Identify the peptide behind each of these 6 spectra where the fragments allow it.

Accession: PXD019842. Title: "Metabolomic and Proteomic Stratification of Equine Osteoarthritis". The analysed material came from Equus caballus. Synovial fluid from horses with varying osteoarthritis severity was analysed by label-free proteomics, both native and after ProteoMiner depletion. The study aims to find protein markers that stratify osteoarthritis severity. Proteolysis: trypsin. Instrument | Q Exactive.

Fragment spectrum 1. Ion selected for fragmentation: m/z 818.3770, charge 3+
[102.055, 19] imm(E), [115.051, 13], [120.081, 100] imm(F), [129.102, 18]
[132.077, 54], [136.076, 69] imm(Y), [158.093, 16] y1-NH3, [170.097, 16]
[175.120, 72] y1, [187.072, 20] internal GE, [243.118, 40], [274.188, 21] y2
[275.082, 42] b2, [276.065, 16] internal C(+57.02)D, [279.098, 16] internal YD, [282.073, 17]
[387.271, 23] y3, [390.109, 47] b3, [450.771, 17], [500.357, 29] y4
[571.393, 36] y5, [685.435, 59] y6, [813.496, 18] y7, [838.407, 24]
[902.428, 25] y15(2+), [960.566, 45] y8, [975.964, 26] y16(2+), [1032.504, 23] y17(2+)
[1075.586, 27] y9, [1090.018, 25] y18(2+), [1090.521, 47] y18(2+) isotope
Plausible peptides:
1. NC(+57.02)DLFEEVGEYDFQNALIVR plus a sodium ion in place of a proton (+21.982 Da), site not determined (confidence 90%)

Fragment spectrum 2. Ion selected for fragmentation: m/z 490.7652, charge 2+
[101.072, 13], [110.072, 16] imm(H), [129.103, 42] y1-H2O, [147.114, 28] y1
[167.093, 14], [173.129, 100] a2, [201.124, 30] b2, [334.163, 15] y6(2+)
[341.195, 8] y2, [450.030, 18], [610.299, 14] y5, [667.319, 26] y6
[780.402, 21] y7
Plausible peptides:
1. TVIGPDGH(+57.02)K (confidence 60%)
2. TVIGPD(+57.02)GHK (confidence 10%)
3. something else (confidence 30%)
Same sequence; the site is what is uncertain.

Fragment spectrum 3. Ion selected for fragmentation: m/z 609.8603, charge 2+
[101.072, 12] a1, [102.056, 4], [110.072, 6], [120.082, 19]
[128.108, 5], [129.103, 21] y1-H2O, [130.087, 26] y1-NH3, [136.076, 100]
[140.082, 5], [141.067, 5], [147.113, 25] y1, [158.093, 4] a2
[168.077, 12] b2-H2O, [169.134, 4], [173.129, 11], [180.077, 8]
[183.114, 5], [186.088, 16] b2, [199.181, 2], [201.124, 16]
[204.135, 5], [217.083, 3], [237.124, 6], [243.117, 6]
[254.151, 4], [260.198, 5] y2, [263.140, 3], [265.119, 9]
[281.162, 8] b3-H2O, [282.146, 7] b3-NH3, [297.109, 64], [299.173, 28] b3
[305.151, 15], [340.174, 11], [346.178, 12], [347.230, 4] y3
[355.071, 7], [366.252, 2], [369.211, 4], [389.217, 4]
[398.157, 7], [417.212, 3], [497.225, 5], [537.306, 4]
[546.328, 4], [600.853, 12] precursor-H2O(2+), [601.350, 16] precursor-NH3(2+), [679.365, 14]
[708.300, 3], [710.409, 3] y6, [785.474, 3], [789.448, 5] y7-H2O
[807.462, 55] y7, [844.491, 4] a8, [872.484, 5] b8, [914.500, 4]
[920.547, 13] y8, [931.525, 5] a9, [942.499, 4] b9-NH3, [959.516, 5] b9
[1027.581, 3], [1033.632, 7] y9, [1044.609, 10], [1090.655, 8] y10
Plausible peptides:
1. QGLLPVLESLK with a sodium ion in place of a proton (+21.982 Da) (unlocalised) (confidence 90%)

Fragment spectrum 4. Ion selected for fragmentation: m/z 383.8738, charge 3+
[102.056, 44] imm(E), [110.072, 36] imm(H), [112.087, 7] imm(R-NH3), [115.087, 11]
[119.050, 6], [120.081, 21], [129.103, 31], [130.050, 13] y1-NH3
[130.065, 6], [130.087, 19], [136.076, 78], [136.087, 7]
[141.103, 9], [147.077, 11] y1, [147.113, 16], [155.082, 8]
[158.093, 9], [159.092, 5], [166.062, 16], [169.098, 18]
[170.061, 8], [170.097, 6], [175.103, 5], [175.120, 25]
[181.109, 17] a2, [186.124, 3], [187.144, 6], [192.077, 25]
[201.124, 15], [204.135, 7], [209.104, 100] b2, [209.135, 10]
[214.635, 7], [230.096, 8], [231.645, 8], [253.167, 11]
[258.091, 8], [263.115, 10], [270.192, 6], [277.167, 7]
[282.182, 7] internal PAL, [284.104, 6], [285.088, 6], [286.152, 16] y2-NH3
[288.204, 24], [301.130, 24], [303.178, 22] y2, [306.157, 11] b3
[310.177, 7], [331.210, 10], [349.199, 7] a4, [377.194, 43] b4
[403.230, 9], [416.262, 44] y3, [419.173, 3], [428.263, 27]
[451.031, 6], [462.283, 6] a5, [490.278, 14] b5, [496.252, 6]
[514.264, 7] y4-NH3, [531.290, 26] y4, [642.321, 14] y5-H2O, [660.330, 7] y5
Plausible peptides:
1. AHPALEDLRQ (confidence 99%)
Formula: C49H80N16O16; Intensity explained: 45%; Backbone bonds with an ion: 8 of 9; Termini: one end was not made by the enzyme

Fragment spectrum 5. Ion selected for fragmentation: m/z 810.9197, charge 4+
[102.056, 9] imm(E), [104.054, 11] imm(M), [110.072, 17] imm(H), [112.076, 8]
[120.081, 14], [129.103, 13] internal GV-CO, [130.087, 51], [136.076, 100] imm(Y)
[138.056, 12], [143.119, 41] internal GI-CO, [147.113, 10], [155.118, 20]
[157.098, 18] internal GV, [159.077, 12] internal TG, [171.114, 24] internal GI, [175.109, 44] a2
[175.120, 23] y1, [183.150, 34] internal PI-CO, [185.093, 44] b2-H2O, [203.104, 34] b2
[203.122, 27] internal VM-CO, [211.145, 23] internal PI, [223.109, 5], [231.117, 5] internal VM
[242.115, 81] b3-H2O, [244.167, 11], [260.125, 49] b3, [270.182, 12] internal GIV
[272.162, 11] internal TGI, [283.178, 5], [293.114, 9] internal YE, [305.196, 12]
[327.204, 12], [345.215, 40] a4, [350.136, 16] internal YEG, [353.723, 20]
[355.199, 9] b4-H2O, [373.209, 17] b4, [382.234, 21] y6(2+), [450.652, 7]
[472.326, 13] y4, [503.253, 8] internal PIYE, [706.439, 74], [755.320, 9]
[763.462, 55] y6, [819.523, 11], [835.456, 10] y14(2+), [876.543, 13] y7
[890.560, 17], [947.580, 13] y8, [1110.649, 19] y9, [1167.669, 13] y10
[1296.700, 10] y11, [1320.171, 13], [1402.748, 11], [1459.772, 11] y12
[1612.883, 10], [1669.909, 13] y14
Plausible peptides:
1. TTGIVMDSGDGVTHTVPIYEGYALPH(+57.02)AILR (confidence 35%)
2. something else (confidence 65%)

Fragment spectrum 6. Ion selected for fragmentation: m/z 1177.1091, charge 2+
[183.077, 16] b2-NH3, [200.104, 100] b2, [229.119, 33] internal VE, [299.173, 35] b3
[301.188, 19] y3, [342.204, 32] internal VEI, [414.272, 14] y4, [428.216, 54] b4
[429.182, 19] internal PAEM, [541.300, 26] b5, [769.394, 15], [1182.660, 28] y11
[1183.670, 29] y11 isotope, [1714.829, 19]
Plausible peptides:
1. AQVEIVTDGEEPAEMIQVLGPK (confidence 90%)
Formula: C102H169N25O36S; Intensity explained: 92%; Backbone bonds with an ion: 7 of 21